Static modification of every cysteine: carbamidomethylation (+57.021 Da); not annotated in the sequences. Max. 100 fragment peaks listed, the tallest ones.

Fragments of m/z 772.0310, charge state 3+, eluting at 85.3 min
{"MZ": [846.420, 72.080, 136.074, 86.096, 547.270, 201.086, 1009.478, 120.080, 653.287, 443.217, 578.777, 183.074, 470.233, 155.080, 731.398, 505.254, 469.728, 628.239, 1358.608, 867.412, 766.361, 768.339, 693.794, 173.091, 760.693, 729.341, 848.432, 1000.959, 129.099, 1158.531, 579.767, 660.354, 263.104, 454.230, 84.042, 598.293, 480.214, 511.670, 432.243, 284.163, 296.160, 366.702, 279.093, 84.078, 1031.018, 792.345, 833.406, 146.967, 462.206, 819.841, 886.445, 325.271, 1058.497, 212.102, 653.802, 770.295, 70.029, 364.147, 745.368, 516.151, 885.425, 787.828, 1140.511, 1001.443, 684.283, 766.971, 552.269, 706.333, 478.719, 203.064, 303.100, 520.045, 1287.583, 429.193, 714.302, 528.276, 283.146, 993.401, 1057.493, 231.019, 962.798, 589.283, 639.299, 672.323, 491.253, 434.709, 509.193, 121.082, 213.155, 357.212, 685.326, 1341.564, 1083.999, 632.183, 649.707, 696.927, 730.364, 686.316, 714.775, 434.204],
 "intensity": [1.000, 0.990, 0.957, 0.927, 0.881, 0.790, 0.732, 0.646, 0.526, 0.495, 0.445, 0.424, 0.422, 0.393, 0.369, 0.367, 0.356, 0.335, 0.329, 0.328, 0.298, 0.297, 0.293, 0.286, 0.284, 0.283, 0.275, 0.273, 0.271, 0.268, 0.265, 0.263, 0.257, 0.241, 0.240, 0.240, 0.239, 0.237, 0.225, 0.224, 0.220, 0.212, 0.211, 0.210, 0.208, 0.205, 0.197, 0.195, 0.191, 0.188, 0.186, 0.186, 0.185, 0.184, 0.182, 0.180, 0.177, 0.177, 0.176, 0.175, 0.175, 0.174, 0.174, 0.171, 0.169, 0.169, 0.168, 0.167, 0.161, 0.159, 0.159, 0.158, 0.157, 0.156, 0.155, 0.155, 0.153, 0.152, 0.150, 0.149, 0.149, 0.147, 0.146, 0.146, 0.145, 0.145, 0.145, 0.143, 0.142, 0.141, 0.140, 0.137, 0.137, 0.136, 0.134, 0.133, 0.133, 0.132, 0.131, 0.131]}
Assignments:
432.243	y4
547.270	y5
660.354	y6
731.398	y7
846.420	y8
1009.478	y9
505.254	y9²⁺
578.777	y10²⁺
1358.608	y12
1000.959	y18²⁺
1057.493	y19²⁺
201.086	b2
429.193	b4
672.323	b6
885.425	b8
443.217	b8²⁺
1158.531	b11
579.767	b11²⁺
792.345	b14²⁺
357.212	y3-H2O
1341.564	y12-NH3
706.333	y13-H2O²⁺
1083.999	y20-H2O²⁺
183.074	b2-H2O
296.160	b3-H2O
768.339	b7-H2O
867.412	b8-H2O
434.709	b8-NH3²⁺
469.728	b9-H2O²⁺
1140.511	b11-H2O
1287.583	b12-H2O
173.091	a2
766.361	prec-NH3³⁺
203.064	int(SD)
263.104	int(DF)
72.080	V immonium
86.096	L/I immonium
120.080	F immonium
136.074	Y immonium
121.082	F immonium isotope
470.233	b9-H2O²⁺ isotope
ID: EALN[Deamidated]DKNVASDFYDALDGEVK
Reliability: moderate, 80%
Other candidates: EALNDKN[Deamidated]VASDFYDALDGEVK - very low, 15%
Protein's organism: Haloferax mediterranei

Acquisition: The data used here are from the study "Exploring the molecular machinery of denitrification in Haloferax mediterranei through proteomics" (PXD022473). The origin of the sample is Haloferax mediterranei ATCC 33500. Conditions of this sample: strain: R-4 (ATCC 33500); material: membrane fraction (detergent micelles); genotype: wild type; treatment: anaerobic with 50 mM nitrate (denitrifying); time: 6 days anaerobic incubation; medium: 20% salt water with 0.5% yeast extract; extract: Triton X-100 solubilised membrane proteins; method: reversed-phase peptide LC, positive ESI QTOF, Auto MS/MS. Digestion of the proteins employed trypsin. The fragmentation method was CID.